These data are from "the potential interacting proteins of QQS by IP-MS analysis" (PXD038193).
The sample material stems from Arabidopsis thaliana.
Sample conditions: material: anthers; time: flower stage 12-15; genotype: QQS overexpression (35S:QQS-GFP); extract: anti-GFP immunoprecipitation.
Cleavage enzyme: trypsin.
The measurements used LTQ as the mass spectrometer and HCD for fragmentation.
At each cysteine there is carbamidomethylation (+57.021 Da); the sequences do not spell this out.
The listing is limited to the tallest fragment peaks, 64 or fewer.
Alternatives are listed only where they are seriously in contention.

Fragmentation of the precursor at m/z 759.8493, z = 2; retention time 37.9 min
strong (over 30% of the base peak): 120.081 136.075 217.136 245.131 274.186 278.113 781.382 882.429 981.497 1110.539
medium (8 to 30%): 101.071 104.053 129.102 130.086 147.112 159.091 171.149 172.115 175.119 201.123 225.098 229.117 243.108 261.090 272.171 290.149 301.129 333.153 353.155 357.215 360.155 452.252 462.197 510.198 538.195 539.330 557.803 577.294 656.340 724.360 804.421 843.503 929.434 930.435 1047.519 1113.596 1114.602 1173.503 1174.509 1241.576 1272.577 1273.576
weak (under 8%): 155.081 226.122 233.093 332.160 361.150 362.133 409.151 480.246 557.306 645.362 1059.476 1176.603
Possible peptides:
* GGYMEVTGFTSDVR [0.99]
Modified residues: none; Molecular formula: C65H99N17O23S; Theoretical neutral mass: 1517.6820 Da; Explained intensity: 53%; Measured neutral mass: 1517.684 Da; Residues whose order the peaks leave open: G1-Y3, T10-D12
What each peak is:
m/z 175.119: y1
m/z 274.186: y2
m/z 577.294: y5
m/z 724.360: y6
m/z 781.382: y7
m/z 882.429: y8
m/z 981.497: y9
m/z 1110.539: y10
m/z 1241.576: y11
m/z 278.113: b3
m/z 409.151: b4
m/z 538.195: b5
m/z 510.198: a5
m/z 201.123: internal VT
m/z 229.117: internal EV
m/z 233.093: internal ME-CO
m/z 261.090: internal ME
m/z 360.155: internal MEV
m/z 104.053: immonium M
m/z 120.081: immonium F
m/z 136.075: immonium Y
Another precursor seems to contribute: MIVDEGSEGFGFTK, 2+, precursor 758.85. Ions: y1 147.112, b2 245.131, y4 452.252, y6 656.340, y9 929.434, y11 1173.503, y12 1272.577